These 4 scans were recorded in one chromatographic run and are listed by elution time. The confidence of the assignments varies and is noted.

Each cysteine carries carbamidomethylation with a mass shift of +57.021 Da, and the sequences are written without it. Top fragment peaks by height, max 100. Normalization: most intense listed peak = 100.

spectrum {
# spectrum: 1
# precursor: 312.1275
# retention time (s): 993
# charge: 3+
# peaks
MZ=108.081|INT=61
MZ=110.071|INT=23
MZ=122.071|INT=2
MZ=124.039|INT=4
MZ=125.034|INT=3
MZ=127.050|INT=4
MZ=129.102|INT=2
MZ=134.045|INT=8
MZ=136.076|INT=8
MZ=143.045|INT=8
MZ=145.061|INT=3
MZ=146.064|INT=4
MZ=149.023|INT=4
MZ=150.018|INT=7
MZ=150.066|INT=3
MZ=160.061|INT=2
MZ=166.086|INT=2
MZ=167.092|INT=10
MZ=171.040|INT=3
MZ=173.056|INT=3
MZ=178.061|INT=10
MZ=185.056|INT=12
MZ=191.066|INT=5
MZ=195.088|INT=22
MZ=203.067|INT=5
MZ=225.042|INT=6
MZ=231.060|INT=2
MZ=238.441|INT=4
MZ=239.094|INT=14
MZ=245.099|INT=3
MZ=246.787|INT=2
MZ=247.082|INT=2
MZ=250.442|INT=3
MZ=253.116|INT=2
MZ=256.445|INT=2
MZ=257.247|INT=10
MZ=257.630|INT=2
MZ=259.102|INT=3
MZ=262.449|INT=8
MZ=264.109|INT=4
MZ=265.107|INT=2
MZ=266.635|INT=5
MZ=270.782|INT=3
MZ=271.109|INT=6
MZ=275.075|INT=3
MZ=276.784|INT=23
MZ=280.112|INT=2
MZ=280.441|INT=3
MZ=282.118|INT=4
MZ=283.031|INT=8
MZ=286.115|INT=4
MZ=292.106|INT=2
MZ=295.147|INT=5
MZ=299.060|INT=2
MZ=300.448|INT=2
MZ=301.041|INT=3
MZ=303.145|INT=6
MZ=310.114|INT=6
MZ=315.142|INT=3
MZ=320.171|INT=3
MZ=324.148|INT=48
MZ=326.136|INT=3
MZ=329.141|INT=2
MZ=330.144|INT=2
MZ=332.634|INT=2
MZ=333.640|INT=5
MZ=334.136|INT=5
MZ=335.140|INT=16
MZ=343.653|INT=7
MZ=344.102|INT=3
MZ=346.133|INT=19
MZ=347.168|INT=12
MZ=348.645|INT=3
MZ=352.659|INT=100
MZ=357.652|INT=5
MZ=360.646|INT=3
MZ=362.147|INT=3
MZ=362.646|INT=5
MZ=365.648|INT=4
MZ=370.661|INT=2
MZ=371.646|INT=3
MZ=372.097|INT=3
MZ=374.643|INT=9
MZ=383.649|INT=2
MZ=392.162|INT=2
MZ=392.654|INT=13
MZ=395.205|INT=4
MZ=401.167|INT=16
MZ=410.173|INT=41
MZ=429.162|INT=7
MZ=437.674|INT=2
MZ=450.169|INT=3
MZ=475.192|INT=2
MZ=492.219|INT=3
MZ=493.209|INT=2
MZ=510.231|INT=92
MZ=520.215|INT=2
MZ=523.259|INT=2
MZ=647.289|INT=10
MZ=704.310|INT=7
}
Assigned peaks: 134.045 [y1] | 191.066 [y2] | 347.168 [y3] | 510.231 [y4] | 647.289 [y5] | 324.148 [y5(2+)] | 704.310 [y6] | 352.659 [y6(2+)] | 410.173 [y7(2+)] | 231.060 [b2] | 401.167 [b7(2+)] | 173.056 [y2-H2O] | 330.144 [y3-NH3] | 492.219 [y4-H2O] | 315.142 [y5-H2O(2+)] | 343.653 [y6-H2O(2+)] | 392.162 [b7-H2O(2+)] | 392.654 [b7-NH3(2+)] | 203.067 [a2] | 167.092 [GH-CO internal] | 195.088 [GH internal] | 310.114 [DGH internal] | 320.171 [YR internal] | 110.071 [imm H] | 136.076 [imm Y]
Top hit: N[Deamidated]DGHYRGD
P(correct): 99%
Modifications: deamidation on N1
Protein's organism: Homo sapiens
Order not fixed by the main ion series: none

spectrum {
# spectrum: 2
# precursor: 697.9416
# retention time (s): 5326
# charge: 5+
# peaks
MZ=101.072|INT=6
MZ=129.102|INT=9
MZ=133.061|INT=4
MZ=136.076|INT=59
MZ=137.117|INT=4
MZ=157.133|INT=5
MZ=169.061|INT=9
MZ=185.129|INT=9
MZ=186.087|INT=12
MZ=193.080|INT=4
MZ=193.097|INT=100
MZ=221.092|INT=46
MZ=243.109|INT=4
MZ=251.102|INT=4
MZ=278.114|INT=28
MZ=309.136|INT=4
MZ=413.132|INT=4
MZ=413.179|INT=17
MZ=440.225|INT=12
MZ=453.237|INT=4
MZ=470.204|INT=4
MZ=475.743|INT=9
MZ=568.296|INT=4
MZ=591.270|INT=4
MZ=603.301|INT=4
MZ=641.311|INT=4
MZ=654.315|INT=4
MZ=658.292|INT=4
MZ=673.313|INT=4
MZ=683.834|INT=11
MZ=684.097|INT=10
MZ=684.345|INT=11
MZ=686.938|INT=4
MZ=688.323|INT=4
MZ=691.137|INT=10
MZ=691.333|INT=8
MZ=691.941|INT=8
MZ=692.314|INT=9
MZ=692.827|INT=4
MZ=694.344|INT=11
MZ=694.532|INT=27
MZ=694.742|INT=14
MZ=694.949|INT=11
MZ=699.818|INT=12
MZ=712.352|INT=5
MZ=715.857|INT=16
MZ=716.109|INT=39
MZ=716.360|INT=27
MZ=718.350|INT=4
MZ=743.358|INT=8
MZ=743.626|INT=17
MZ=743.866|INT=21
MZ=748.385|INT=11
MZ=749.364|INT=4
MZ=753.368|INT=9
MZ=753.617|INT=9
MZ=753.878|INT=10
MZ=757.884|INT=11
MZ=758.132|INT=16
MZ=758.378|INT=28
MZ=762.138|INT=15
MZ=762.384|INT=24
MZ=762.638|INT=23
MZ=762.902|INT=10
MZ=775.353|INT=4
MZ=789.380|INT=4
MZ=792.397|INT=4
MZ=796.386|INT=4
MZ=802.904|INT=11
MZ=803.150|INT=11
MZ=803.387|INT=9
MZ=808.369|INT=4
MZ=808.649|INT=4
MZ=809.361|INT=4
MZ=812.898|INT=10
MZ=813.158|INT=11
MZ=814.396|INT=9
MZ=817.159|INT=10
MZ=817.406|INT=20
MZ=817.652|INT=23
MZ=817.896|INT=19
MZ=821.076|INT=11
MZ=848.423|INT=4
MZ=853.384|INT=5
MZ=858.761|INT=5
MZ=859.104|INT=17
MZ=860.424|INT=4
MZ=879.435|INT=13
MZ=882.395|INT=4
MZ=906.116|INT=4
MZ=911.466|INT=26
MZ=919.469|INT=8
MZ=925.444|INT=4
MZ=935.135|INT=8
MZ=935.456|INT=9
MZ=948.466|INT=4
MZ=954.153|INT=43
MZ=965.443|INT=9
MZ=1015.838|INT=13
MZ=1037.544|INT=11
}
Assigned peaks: 133.061 [y1] | 879.435 [y8] | 440.225 [y8(2+)] | 475.743 [y9(2+)] | 673.313 [y12(2+)] | 758.378 [y21(3+)] | 821.076 [y23(3+)] | 858.761 [y24(3+)] | 911.466 [y26(3+)] | 935.135 [y27(3+)] | 954.153 [y28(3+)] | 1015.838 [y30(3+)] | 221.092 [b2] | 278.114 [b3] | 193.097 [a2] | 694.344 [p-H2O(5+)] | 694.532 [p-NH3(5+)] | 186.087 [GAG internal] | 243.109 [GQG internal] | 101.072 [imm Q] | 136.076 [imm Y]
Top hit: GYGYGQGAGTLSTDKGESLGIKHEEAPGHRPTTN
P(correct): 90%
Modifications: none
Protein's organism: Homo sapiens
Order not fixed by the main ion series: G1-Y2, G5-Q6, G9-T10, S12-T13, D14-K22, H23-E25, P27-T33

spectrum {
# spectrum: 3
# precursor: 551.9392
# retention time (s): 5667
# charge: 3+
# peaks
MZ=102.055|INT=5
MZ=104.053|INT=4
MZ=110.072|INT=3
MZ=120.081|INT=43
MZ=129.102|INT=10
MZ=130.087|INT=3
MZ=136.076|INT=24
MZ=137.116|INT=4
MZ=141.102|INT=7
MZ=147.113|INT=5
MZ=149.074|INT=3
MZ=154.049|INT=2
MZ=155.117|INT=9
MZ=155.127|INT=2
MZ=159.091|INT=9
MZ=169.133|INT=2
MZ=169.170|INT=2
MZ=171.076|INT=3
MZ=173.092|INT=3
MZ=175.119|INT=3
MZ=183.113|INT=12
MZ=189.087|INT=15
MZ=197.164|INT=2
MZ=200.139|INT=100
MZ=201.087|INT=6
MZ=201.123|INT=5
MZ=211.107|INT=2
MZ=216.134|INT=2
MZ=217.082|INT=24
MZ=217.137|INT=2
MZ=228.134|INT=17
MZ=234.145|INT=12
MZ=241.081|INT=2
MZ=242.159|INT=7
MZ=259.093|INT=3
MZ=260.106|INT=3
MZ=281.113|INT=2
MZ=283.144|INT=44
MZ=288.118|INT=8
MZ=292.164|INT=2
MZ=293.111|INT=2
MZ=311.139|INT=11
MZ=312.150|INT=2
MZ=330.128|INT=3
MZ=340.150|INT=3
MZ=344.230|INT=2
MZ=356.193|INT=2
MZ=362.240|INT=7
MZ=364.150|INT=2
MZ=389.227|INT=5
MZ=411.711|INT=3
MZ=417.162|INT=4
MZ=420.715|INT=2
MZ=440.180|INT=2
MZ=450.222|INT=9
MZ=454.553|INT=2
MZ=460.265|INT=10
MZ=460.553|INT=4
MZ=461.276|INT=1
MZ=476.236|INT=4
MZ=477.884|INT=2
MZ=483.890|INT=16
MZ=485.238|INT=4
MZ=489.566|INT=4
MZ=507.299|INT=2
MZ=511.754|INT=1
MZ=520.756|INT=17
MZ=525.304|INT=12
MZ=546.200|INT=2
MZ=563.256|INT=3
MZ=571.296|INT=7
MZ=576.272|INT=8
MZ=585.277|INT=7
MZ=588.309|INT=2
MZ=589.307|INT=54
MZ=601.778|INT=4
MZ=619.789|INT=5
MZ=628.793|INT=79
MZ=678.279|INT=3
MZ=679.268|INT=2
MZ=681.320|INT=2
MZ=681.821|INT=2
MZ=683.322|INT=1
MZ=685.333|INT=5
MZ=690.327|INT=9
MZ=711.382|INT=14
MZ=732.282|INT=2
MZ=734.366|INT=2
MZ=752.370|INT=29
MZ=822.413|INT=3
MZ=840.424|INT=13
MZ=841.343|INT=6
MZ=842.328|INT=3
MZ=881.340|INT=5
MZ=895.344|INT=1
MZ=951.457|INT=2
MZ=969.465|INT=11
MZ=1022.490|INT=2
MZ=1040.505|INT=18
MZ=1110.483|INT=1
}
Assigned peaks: 147.113 [y1] | 234.145 [y2] | 362.240 [y3] | 525.304 [y4] | 711.382 [y5] | 356.193 [y5(2+)] | 840.424 [y6] | 420.715 [y6(2+)] | 969.465 [y7] | 485.238 [y7(2+)] | 1040.505 [y8] | 520.756 [y8(2+)] | 585.277 [y9(2+)] | 628.793 [y10(2+)] | 685.333 [y11(2+)] | 129.102 [y1-H2O] | 130.087 [y1-NH3] | 216.134 [y2-H2O] | 344.230 [y3-H2O] | 822.413 [y6-H2O] | 411.711 [y6-H2O(2+)] | 951.457 [y7-H2O] | 476.236 [y7-H2O(2+)] | 1022.490 [y8-H2O] | 511.754 [y8-H2O(2+)] | 576.272 [y9-H2O(2+)] | 619.789 [y10-H2O(2+)] | 288.118 [SEA internal] | 330.128 [EAE internal] | 417.162 [SEAE internal] | 102.055 [imm E] | 136.076 [imm Y] | 159.091 [imm W]
Top hit: [Acetyl]-KNISEAEEWYKSK
P(correct): 50%
Other possibilities: K[Acetyl]NISEAEEWYKSK (prob. 40%)
These differ only in where the modification sits.
Protein's organism: Homo sapiens

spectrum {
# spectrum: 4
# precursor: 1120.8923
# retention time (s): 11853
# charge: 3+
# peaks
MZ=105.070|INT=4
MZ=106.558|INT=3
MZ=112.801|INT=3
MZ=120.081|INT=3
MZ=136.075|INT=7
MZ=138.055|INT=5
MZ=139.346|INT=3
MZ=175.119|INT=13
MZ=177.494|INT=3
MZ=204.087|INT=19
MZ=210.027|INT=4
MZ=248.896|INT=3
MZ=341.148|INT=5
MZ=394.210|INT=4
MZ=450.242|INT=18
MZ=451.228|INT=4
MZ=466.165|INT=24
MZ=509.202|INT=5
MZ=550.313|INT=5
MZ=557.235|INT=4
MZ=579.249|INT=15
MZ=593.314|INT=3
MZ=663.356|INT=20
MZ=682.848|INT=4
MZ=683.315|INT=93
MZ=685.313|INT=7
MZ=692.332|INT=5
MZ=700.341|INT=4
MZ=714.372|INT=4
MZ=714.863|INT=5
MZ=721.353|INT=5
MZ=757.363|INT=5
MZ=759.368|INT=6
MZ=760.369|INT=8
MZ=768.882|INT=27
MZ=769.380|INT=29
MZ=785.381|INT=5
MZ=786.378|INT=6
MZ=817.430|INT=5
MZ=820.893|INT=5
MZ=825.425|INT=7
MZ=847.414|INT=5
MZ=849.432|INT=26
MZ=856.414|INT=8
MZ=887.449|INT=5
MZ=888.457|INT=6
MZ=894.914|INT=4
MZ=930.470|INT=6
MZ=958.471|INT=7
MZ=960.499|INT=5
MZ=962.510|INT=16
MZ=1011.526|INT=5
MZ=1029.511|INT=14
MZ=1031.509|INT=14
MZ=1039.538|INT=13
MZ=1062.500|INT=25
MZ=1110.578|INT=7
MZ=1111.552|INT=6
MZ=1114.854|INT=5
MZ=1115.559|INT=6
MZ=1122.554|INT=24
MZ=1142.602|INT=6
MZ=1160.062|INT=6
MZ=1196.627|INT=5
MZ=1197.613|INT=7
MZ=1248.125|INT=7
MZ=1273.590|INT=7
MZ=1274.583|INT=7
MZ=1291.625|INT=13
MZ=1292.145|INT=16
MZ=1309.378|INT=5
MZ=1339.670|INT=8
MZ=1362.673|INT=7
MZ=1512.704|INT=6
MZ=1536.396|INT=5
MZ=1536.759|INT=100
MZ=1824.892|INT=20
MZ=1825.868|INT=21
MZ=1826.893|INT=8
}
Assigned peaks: 175.119 [y1] | 450.242 [y3] | 663.356 [y5] | 849.432 [y6] | 962.510 [y7] | 1196.627 [y9] | 1536.759 [y12] | 768.882 [y12(2+)] | 825.425 [y13(2+)] | 960.499 [y17(2+)] | 1339.670 [y27(2+)] | 683.315 [b5] | 1062.500 [b10] | 1273.590 [b13] | 721.353 [b15(2+)] | 1512.704 [b16] | 785.381 [b17(2+)] | 820.893 [b18(2+)] | 856.414 [b19(2+)] | 1824.892 [b20] | 760.369 [y12-NH3(2+)] | 887.449 [y15-H2O(2+)] | 509.202 [b4-H2O] | 847.414 [b19-H2O(2+)] | 1248.125 [b26-NH3(2+)] | 341.148 [PDQ internal] | 394.210 [PGPAA internal] | 451.228 [PGPAAG internal] | 120.081 [imm F] | 136.075 [imm Y] | 769.380 [y12(2+) isotope] | 1274.583 [b13 isotope]
Top hit: [Acetyl]-AYSYRPGPGAGPGPAAGAALPDQSFLWNVFQR
P(correct): 90%
Modifications: acetylation on the N-terminus
Protein's organism: Homo sapiens
Order not fixed by the main ion series: A1-R5, P6-A10, G11-G13, P14-A15, P21-Q23, S24-F25, N28-V29, F30-Q31

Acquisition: The material is from Homo sapiens. The sample: material: FFPE prostate tissue; extract: whole cell protein extract; method: super-SILAC spike-in, SAX fractionation, Q Exactive. The method of fragmentation was HCD.